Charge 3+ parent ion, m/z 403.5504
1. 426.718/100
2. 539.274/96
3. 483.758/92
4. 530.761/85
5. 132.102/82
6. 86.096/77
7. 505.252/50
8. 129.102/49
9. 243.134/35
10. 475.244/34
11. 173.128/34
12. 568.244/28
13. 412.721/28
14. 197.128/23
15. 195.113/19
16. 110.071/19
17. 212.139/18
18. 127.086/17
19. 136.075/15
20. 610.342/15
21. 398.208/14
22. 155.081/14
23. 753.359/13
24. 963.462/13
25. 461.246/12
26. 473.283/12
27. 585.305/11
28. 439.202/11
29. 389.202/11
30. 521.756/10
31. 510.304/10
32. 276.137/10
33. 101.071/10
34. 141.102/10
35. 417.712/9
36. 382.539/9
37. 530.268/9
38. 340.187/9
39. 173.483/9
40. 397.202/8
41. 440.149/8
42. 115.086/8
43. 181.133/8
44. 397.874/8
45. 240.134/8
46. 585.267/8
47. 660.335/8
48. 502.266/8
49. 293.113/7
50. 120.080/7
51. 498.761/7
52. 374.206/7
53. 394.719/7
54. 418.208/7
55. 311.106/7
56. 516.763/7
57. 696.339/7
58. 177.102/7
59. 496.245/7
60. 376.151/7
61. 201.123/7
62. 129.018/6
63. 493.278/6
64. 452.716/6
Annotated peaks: 132.102 = y1 +L, 276.137 = b2 +KM[Oxidation], 439.202 = b3 +Y, 568.244 = b4 +E, 696.339 = b5 +K, 398.208 = b6²⁺ +V, 426.718 = b7²⁺ +G, 475.244 = b8²⁺ +P, 539.274 = b9²⁺ +Q, 243.134 = y2-NH3, 340.187 = y3-NH3, 212.139 = b2-CH4SO, 389.202 = b6-H2O²⁺, 417.712 = b7-H2O²⁺, 418.208 = b7-NH3²⁺, 530.268 = b9-H2O²⁺, 530.761 = b9-NH3²⁺, 397.874 = precursor-NH3³⁺, 127.086 = internal GP-CO, 155.081 = internal GP, 293.113 = internal YE, 311.106 = internal M[Oxidation]Y, 440.149 = internal M[Oxidation]YE, 86.096 = L/I immonium, 101.071 = Q immonium, 136.075 = Y immonium
Best candidate: KM[Oxidation]YEKVGPQL - 99%
Mass error: +1.9 ppm | Explained intensity: 56% | Bond coverage: 8 of 9 | Taxon: Homo sapiens | Order not shown by the fragments: K1-M2

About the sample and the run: The material is from Homo sapiens. Sample conditions: run type: fraction series; strain: SK-N-MC expressing HLA-A*02:01; material: cells; health: Ewing sarcoma; treatment: interferon gamma; dose: 100 IU/mL; time: 24 h; extract: HLA class I peptides (bb7.2 immunoprecipitation); fraction: 6. No protease was added before measurement. Acquisition: HCD on Orbitrap Fusion.